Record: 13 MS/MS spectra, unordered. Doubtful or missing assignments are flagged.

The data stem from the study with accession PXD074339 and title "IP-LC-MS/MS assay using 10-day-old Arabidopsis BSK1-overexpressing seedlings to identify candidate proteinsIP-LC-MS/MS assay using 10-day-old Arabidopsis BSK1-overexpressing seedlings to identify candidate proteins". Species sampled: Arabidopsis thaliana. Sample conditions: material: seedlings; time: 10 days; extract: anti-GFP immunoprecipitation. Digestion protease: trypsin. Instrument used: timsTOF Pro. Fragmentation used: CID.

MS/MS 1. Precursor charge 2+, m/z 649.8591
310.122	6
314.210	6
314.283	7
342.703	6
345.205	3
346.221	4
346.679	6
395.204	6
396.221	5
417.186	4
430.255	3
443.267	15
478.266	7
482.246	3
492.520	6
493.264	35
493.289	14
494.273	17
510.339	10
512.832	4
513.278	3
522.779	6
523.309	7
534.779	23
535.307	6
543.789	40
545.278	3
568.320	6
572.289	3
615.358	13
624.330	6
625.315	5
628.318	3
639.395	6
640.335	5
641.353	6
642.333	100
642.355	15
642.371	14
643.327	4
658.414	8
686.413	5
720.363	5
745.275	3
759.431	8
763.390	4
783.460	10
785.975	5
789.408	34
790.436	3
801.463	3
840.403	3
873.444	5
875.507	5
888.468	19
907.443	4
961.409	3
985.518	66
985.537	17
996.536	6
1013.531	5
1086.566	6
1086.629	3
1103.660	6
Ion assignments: y6 (642.333) | y9 (985.518) | y10^2 (543.789) | y9^2 (493.264) | y7 (789.408) | y10-H2O^2 (534.779) | y8 (888.468) | b5 (510.339) | b3 (314.210) | y10 (1086.566) | y6-H2O (624.330) | b6-H2O (639.395) | p-NH3^2 (641.353) | y7^2 (395.204) | y5 (545.278)
Potential peptides:
1. VLTPVFPDGTPR (prob. 0.99)
Modified residues: none; Chemical formula: C60H95N15O17; Precursor error: +0.5 ppm

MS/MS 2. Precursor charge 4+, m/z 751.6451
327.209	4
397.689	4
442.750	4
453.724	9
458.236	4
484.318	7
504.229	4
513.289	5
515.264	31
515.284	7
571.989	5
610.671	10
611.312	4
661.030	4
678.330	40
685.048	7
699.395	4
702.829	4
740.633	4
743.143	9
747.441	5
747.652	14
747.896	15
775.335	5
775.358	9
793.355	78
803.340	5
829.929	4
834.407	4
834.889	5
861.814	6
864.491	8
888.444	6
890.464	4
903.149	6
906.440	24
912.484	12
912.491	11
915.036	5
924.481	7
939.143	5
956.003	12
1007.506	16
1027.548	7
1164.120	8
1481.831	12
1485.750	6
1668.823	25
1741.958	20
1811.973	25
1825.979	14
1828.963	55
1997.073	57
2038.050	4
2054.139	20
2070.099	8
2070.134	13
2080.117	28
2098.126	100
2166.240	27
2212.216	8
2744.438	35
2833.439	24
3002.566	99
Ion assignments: b19 (2098.126) | y7 (793.355) | b18 (1997.073) | b16 (1828.963) | y6 (678.330) | y5 (515.264) | b19-H2O (2080.117) | b16-NH3 (1811.973) | y8 (906.440) | y25 (2833.439) | b15 (1741.958) | y9 (1007.506) | b13 (1481.831) | b8 (912.484) | y8^2 (453.724) | y8-H2O (888.444) | y7-H2O (775.335) | b9^2 (513.289) | y4 (458.236)
Potential peptides:
1. AVEDLREVISNVRPYSPATIDYGSHSK (prob. 0.90)
Modified residues: none; Chemical formula: C131H207N37O44; Precursor error: +13.8 ppm

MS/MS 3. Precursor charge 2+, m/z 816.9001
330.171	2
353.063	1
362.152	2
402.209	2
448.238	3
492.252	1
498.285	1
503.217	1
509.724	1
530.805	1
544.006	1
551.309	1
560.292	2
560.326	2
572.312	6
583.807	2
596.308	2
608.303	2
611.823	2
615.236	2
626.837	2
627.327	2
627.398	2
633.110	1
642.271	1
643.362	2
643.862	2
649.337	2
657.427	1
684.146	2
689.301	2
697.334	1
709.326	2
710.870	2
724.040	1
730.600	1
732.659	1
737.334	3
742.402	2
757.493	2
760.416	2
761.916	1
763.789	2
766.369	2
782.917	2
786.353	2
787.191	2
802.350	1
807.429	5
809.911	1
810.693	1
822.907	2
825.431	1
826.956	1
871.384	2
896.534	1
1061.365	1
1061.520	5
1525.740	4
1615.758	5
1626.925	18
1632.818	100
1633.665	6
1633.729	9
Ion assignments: y5 (572.312) | b9 (1061.520) | b6 (737.334) | a6 (709.326)
Potential peptides:
1. SRDYTNPNLPAEQK (prob. 0.60)
2. none of these (prob. 0.40)

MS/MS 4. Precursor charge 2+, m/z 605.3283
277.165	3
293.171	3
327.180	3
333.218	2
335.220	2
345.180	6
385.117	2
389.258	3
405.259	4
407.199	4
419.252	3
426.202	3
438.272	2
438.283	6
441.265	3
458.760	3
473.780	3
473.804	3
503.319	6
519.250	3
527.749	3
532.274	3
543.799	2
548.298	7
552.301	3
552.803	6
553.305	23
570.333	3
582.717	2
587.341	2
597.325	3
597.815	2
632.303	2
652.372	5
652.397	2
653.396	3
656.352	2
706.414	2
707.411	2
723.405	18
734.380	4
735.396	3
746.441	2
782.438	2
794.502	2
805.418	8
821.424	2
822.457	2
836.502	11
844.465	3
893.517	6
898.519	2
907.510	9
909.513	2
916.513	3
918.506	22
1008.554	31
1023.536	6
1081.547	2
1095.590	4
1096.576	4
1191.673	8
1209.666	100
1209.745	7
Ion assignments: p (1209.666) | y8 (918.506) | y7 (805.418) | b6 (734.380) | b3 (405.259) | y3 (389.258) | y9-H2O^2 (532.274) | b7 (821.424)
Potential peptides:
1. KYLAEESLTR (prob. 0.90)
Modified residues: none; Chemical formula: C53H88N14O18; Precursor error: +1.6 ppm

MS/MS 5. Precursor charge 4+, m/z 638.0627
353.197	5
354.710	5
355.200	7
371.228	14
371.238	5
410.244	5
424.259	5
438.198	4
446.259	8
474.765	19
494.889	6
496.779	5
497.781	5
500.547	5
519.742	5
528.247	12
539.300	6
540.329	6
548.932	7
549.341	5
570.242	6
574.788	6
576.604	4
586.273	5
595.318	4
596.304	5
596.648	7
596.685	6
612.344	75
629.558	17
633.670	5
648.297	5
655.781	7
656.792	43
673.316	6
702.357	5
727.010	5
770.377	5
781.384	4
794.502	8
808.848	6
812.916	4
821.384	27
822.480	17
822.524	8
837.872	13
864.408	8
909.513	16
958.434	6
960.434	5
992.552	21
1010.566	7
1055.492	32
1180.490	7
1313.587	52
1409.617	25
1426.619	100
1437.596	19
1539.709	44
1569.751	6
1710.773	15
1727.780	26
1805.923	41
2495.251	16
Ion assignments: y11 (1426.619) | b6 (612.344) | y12 (1539.709) | y10^2 (656.792) | y8 (1055.492) | y14 (1727.780) | y11-NH3 (1409.617) | b10-H2O (992.552) | b8 (822.480) | b9 (909.513) | y14-NH3 (1710.773) | b3 (371.228) | y8^2 (528.247) | y14^2 (864.408) | b9-H2O^2 (446.259) | b10 (1010.566) | b7^2 (355.200) | y7 (958.434) | y19^3 (727.010) | b10-H2O^2 (496.779) | y8-NH3^2 (519.742) | y14^3 (576.604) | y10^3 (438.198) | b6-NH3 (595.318)
Potential peptides:
1. KLEPSGPISTINPC[Carbamidomethyl]PPC[Carbamidomethyl]KEC[Carbamidomethyl]HK (prob. 0.90)
Modified residues: carbamidomethylation on C14, carbamidomethylation on C17 and carbamidomethylation on C20; Chemical formula: C108H177N31O34S3; Precursor error: -0.8 ppm

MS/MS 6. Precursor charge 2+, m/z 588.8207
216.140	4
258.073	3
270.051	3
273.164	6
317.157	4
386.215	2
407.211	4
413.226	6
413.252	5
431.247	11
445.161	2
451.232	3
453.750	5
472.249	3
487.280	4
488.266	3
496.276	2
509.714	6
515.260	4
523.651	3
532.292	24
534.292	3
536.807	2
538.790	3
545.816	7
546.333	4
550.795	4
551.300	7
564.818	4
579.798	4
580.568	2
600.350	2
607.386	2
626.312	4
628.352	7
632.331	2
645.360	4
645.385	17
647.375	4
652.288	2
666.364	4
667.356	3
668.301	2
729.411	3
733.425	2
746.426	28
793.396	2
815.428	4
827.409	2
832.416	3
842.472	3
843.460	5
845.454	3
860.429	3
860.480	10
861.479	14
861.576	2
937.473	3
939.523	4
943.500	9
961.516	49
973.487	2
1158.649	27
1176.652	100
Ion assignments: y9 (961.516) | y7 (746.426) | y5 (532.292) | y9-H2O (943.500) | y6-NH3 (628.352) | y4-H2O (413.226) | b6 (645.360) | y5-NH3 (515.260) | y9-H2O^2 (472.249)
Potential peptides:
1. SKTNTITAQGR (prob. 0.85)
2. none of these (prob. 0.15)
Modified residues: none; Chemical formula: C47H85N17O18; Precursor error: +0.8 ppm

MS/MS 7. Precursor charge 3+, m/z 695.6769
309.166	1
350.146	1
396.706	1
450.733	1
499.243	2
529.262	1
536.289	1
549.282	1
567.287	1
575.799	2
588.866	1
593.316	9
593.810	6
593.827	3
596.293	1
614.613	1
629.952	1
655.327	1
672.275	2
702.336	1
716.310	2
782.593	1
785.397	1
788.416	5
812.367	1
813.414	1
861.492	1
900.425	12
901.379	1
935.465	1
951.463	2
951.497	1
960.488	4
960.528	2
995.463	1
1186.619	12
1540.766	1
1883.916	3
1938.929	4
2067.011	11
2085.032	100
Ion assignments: p (2085.032) | b8 (900.425) | y10^2 (593.316) | y6 (788.416) | y8 (960.488) | b17 (1938.929) | b9^2 (499.243) | b7 (785.397) | b14 (1540.766)
Potential peptides:
1. ALSQRNDDPQTASRPWDK (prob. 0.90)
Modified residues: none; Chemical formula: C87H137N29O31; Precursor error: +2.6 ppm

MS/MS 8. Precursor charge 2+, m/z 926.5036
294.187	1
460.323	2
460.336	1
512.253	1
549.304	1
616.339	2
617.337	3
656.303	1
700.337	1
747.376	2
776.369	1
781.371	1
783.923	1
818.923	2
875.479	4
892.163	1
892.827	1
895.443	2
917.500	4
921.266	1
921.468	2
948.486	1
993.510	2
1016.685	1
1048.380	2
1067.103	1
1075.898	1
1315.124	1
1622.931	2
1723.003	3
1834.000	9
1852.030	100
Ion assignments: p-H2O^2 (917.500) | b5 (616.339)
Potential peptides:
1. ETKKEYDVNTAISLLK (prob. 0.60)
2. IVQKLGDINSKDHQEK (prob. 0.10)
3. none of these (prob. 0.30)
More than one sequence is compatible with the scan.

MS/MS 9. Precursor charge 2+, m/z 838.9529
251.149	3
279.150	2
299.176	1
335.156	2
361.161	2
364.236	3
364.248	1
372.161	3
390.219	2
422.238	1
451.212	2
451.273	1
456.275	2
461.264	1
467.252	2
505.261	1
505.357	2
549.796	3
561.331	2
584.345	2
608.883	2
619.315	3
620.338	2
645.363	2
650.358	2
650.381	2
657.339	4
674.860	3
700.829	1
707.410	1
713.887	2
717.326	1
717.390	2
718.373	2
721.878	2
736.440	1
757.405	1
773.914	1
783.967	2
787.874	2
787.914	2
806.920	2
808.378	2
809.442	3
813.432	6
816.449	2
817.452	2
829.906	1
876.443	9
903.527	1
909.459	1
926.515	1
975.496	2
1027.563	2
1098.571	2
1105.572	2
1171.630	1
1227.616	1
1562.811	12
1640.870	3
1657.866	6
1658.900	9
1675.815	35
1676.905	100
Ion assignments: y13^2 (657.339) | b3 (364.236) | y6 (619.315) | b2 (251.149) | y11^2 (549.796) | b6 (650.358) | y11 (1098.571) | y14^2 (713.887) | y3 (390.219) | b9^2 (461.264) | y10-H2O^2 (505.261) | b4 (451.273) | y9-NH3 (909.459) | b9-H2O (903.527)
Potential peptides:
1. LHLSQATLGHGTATNR (prob. 0.90)
Modified residues: none; Chemical formula: C70H117N25O23; Precursor error: +9.4 ppm

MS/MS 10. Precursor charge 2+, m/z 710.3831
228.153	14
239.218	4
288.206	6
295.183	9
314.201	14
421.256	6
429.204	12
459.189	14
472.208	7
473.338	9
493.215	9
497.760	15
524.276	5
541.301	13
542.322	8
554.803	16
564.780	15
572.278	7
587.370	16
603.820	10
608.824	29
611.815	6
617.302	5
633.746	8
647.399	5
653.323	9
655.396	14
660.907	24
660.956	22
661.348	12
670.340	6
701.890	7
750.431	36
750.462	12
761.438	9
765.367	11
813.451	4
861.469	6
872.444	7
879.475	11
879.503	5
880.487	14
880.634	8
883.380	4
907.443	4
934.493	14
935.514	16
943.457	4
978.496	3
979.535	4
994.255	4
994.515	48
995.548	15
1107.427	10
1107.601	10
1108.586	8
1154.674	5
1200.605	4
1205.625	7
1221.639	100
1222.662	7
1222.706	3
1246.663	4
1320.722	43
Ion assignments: y10 (1221.639) | y8 (994.515) | y11 (1320.722) | y6 (750.431) | y5 (587.370) | y8^2 (497.760) | b5 (541.301) | y7 (879.475) | y9 (1107.601) | b6-NH3 (653.323) | b3-H2O (295.183) | p-NH3^2 (701.890) | int(NLDE) (472.208) | y2 (288.206) | b6 (670.340) | y7-H2O (861.469) | b5-NH3 (524.276)
Potential peptides:
1. VVNLDEYNGKLR (prob. 0.99)
Modified residues: none; Chemical formula: C62H102N18O20; Precursor error: -0.1 ppm

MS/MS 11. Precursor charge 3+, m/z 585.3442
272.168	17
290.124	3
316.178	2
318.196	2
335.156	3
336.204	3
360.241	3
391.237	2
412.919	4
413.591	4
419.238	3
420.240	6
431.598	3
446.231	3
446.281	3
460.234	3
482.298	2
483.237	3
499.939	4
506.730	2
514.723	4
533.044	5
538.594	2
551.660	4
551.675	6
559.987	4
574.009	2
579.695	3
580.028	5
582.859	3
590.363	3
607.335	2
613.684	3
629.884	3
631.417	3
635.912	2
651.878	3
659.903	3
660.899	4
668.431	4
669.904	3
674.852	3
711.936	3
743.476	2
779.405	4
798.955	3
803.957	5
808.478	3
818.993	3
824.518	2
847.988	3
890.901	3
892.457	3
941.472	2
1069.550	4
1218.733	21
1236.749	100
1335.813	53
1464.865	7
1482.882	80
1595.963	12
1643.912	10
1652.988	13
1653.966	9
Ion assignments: y11 (1236.749) | y13 (1482.882) | y12 (1335.813) | y11-H2O (1218.733) | y15 (1652.988) | y14 (1595.963) | y13-H2O (1464.865) | y10^2 (590.363) | y12-NH3^2 (659.903) | int(HVV) (336.204)
Potential peptides:
1. TGLFVGLNKGHVVTRR (prob. 0.90)
Modified residues: none; Chemical formula: C78H132N26O20; Precursor error: -0.2 ppm

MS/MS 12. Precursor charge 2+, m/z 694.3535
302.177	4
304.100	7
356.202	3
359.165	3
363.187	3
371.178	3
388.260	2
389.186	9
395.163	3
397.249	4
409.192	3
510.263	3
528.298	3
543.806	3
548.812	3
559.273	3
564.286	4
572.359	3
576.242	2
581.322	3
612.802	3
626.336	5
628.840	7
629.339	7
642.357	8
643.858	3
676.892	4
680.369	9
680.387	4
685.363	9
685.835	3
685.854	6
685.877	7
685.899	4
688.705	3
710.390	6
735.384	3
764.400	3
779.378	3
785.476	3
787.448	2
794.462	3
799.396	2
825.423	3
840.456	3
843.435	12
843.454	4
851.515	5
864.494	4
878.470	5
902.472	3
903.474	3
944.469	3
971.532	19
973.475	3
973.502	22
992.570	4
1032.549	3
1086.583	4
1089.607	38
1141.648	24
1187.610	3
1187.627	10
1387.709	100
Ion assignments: p (1387.709) | y10 (1141.648) | y8 (971.532) | y7 (843.435) | y6 (680.369) | b3 (304.100) | y11^2+i (629.339) | y11^2 (628.840) | y4 (510.263) | y7-H2O (825.423) | y3 (363.187) | b7 (779.378)
Potential peptides:
1. MDGIKYAVFTDK (prob. 0.99)
Modified residues: none; Chemical formula: C63H98N14O19S; Precursor error: +5.1 ppm; Protein match: Large ribosomal subunit protein uL23cz/uL23cy (rpl23-A, P61845); Residues: 1-12; Protein's organism: Arabidopsis thaliana

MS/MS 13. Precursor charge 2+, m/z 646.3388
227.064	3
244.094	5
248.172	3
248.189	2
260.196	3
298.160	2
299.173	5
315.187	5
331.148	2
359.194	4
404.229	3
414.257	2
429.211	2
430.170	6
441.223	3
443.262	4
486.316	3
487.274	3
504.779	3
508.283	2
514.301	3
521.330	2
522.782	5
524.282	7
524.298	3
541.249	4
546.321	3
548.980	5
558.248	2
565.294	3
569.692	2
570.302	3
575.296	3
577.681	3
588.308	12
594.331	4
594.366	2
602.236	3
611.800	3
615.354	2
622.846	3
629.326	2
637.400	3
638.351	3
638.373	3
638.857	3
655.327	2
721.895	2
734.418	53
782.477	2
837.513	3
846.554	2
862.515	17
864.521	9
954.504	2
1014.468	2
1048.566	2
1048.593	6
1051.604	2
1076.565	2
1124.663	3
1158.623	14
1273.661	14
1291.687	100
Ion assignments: p (1291.687) | y6 (734.418) | y7 (862.515) | int(PIFET) (588.308) | y4 (524.282) | y8 (1048.593) | b3 (430.170) | b2 (244.094) | b4-NH3 (541.249) | y3-H2O (359.194) | int(KPIF) (486.316) | b2-NH3 (227.064) | b5 (655.327)
Potential peptides:
1. DQWKPIFETK (prob. 0.99)
Modified residues: none; Chemical formula: C61H90N14O17; Precursor error: +1.7 ppm